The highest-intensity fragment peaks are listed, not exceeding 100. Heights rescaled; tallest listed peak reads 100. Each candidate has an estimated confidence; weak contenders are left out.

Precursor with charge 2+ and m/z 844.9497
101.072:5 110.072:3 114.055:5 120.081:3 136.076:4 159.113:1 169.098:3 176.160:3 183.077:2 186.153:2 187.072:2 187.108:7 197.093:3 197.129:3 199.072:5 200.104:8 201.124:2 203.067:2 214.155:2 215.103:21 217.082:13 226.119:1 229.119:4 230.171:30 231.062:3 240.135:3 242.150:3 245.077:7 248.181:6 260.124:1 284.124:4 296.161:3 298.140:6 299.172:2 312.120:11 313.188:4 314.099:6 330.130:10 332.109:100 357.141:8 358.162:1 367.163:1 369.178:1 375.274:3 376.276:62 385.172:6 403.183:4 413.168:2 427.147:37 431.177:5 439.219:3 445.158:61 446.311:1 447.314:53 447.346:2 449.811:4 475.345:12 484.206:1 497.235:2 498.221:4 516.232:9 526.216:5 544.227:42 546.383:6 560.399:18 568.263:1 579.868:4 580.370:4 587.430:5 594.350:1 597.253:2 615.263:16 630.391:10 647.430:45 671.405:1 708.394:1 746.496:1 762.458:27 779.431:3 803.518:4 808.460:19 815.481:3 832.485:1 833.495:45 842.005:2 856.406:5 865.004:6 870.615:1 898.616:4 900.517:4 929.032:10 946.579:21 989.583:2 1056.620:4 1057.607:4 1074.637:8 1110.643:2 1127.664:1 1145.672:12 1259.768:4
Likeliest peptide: [+42.0106]-ATDDVAQLADSLAK[+229.1629], probability 99%
Precursor error: +1.0 ppm
Intensity explained: 77%
Cleavages seen: 13 of 13
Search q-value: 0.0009
Species: Oreochromis niloticus
Neutral mass: 1687.885 Da
Order not fixed by the main ion series: none
Interpreted peaks:
* 376.276 = y1
* 447.314 = y2
* 560.399 = y3
* 647.430 = y4
* 762.458 = y5
* 833.495 = y6
* 946.579 = y7
* 1074.637 = y8
* 1145.672 = y9
* 114.055 = b1
* 215.103 = b2
* 330.130 = b3
* 445.158 = b4
* 544.227 = b5
* 615.263 = b6
* 856.406 = b8
* 815.481 = y6-H2O
* 1056.620 = y8-H2O
* 1057.607 = y8-NH3
* 1127.664 = y9-H2O
* 197.093 = b2-H2O
* 312.120 = b3-H2O
* 427.147 = b4-H2O
* 526.216 = b5-H2O
* 597.253 = b6-H2O
* 187.108 = a2
* 516.232 = a5
* 187.072 = int(AD)
* 199.072 = int(TD-H2O)
* 200.104 = int(AQ)
* 201.124 = int(SL)
* 203.067 = int(DS)
* 214.155 = int(QL-CO)
* 217.082 = int(TD)
* 231.062 = int(DD)
* 242.150 = int(QL)
* 299.172 = int(VAQ)
* 313.188 = int(AQL)
* 314.099 = int(TDD-H2O)
* 332.109 = int(TDD)
* 431.177 = int(TDDV)
* 101.072 = imm(Q)
* 230.171 = whole tag

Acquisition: Derived from Oreochromis niloticus niloticus. Sample details: fraction: 5. The proteins were cleaved with trypsin. For these measurements the instrument was Q Exactive and fragmentation was done by HCD.